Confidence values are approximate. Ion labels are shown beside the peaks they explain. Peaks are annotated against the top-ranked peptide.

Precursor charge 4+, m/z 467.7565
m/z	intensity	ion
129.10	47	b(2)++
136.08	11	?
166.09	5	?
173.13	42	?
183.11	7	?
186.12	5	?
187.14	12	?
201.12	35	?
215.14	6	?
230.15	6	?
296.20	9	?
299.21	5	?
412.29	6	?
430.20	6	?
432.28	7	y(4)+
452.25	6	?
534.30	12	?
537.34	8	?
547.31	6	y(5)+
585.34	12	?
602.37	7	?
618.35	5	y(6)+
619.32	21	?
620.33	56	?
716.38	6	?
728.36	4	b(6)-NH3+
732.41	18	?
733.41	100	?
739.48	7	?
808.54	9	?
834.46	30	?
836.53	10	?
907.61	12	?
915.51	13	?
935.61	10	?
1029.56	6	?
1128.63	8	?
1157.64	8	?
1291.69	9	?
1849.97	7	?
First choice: KKEMLDVKFMADTKIA 0.90
Mods: none | Monoisotopic mass: 1866.9947 Da | Backbone bonds with an ion: 4 of 15 | Protein: Flotillin-2 (FLOT2, Q14254) | Position in protein: 198-213

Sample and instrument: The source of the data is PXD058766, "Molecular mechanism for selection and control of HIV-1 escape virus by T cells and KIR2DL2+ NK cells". The study covers Homo sapiens and Human immunodeficiency virus 1. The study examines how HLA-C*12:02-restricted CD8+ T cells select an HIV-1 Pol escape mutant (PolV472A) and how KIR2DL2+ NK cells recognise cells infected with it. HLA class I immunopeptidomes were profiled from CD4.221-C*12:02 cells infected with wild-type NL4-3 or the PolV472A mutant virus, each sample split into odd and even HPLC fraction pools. Conditions of this sample: strain: CD4.221-C*12:02; material: B lymphoblastoid cells; treatment: HIV-1 NL4-3 PolV472A infection; genotype: virus Pol V472A mutant; time: 3 days post infection; extract: HLA class I peptides (W6/32 immunoprecipitation); fraction: odd fraction pool. Data were acquired on peptides that had not been treated with a protease. The instrument was Q Exactive HF.